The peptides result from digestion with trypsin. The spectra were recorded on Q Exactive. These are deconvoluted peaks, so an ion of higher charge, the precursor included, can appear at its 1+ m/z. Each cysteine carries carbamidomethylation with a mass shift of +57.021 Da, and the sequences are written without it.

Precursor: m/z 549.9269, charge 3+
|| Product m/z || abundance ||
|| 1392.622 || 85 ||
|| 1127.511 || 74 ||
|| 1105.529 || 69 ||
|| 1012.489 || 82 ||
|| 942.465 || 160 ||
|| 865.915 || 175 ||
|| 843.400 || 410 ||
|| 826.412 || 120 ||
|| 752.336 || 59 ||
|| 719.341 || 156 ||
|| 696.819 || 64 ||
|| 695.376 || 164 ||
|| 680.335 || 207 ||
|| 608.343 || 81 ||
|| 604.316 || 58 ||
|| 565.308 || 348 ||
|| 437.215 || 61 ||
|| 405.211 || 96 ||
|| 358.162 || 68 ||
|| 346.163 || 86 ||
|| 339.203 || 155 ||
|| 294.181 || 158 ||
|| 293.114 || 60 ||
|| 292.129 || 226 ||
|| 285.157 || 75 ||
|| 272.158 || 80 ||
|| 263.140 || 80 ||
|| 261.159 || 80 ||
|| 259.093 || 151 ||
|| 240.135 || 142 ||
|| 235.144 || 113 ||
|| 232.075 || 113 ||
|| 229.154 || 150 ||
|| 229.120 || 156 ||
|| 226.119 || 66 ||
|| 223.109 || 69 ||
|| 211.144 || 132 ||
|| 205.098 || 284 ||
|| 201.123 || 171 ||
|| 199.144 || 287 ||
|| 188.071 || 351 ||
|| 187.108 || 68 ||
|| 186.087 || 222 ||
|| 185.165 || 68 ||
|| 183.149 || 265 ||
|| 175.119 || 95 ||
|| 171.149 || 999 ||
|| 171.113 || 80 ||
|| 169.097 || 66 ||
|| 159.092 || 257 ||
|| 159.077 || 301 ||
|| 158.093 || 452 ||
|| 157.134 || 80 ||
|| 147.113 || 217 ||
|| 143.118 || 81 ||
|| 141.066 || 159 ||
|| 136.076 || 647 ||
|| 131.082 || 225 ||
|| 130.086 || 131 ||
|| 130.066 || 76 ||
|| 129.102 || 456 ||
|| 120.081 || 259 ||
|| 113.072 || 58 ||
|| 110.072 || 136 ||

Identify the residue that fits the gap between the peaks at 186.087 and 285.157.
Between the peaks lies a gap of 99.070, matching valine (V), for which the residue mass is 99.068.

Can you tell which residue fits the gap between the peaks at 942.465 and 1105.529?
Delta = 163.064; match: tyrosine (Y) (residue mass 163.063).

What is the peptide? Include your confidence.
NAVEEYVYDFRDK
Conf.: 99%

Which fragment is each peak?
120.081 = F immonium; 129.102 = y1-H2O; 130.086 = y1-NH3; 136.076 = Y immonium; 147.113 = y1; 158.093 = a2; 186.087 = b2; 285.157 = b3; 358.162 = int. VEE; 565.308 = y4; 680.335 = y5; 843.400 = y6; 942.465 = y7; 1105.529 = y8